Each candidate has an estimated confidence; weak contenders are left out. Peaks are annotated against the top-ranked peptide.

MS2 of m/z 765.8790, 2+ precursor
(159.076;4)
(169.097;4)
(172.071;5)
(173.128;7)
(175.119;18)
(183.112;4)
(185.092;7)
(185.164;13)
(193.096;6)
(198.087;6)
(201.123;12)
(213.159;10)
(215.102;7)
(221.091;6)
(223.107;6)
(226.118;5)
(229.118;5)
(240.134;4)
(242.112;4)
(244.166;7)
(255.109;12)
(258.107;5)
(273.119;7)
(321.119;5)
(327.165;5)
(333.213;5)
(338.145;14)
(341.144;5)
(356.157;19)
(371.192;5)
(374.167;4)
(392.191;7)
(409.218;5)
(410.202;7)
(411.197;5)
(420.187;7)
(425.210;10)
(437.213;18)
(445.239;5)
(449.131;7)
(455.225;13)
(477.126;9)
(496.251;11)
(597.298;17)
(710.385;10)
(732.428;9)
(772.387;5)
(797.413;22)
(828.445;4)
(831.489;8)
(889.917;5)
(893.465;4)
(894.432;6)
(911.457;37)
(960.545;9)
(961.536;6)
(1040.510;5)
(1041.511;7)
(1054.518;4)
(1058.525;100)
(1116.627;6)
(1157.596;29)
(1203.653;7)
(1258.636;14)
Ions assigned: 159.076 int. GT; 172.071 b3; 173.128 int. TV-CO; 175.119 y1; 183.112 int. TV-H2O; 201.123 int. TV; 255.109 b4-H2O; 273.119 b4; 356.157 b5-H2O; 374.167 b5; 425.210 y3; 455.225 b6-H2O; 496.251 y4; 597.298 y5; 710.385 y6; 797.413 y7; 894.432 y8-NH3; 911.457 y8; 1040.510 y9-H2O; 1041.511 y9-H2O isotope; 1058.525 y9; 1157.596 y10; 1258.636 y11
Peptide call: GGGTTVFNSLTASYR (99%)
Chemical formula: C66H103N19O23 | Precursor error: -2.6 ppm | Matched intensity: 58% | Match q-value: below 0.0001 | From protein: AsmA family protein (SPO0945, Q5LUV7) | Location: 498-512 | Taxon: Ruegeria pomeroyi
Looks chimeric with: VDISGVEVGTQISVK (2+), giving 215.102 b2; 333.213 y3; 732.428 y7; 831.489 y8; 1116.627 y11; 1203.653 y12

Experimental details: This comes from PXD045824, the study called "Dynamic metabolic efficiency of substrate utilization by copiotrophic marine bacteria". Species listed for the study: Alteromonas macleodii and Ruegeria pomeroyi DSS-3. Digestion was done with trypsin. These spectra were measured on Orbitrap Fusion.